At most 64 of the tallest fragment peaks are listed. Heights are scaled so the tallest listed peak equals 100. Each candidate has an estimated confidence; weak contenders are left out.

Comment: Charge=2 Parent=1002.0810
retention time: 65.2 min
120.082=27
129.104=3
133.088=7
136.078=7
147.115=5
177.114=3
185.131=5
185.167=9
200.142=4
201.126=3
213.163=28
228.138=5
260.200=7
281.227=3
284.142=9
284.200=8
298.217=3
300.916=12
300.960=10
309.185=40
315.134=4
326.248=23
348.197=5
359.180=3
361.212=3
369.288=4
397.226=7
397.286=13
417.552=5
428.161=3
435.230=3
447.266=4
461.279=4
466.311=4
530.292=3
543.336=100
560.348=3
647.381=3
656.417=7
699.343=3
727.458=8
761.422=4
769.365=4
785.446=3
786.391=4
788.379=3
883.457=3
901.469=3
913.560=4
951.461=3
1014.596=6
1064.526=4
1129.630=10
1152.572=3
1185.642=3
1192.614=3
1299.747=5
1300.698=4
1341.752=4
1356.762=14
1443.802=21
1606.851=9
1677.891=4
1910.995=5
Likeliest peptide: LVLAYSGGLDTSVAIPWLK
Chance of being right: 0.99
Elemental formula: C95H151N21O26; Monoisotopic mass: 2002.1139 Da; Precursor mass error: +16.7 ppm; Matched intensity: 64%; Backbone bonds with an ion: 15 of 18; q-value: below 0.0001
Fragment annotation:
ion	m/z
y4+	543.336
b2+	213.163
b3+	326.248
y14+	1443.802
y13+	1356.762
b4+	397.286
y10+	1129.630
int. PW	284.142
a2+	185.167
y15+	1606.851
y6+	727.458
int. VLA	284.200
y5+	656.417
Imm-Y	136.078
y2+	260.200
int. IPW	397.226
y9+	1014.596
y1+	147.115
int. LA	185.131
int. GGL	228.138
int. LAY	348.197
y12+	1299.747
a4+	369.288
y8+	913.560
int. VLAY	447.266
y16+	1677.891
b8+	761.422
y1-H2O+	129.104
b5+	560.348
int. LAYS	435.230
b6+	647.381

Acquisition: Conditions of this sample: material: bacterial cells; medium: meat simulation medium; time: exponential growth phase. Proteins were proteolysed with trypsin. Which instrument and fragmentation? Q Exactive HF-X and HCD.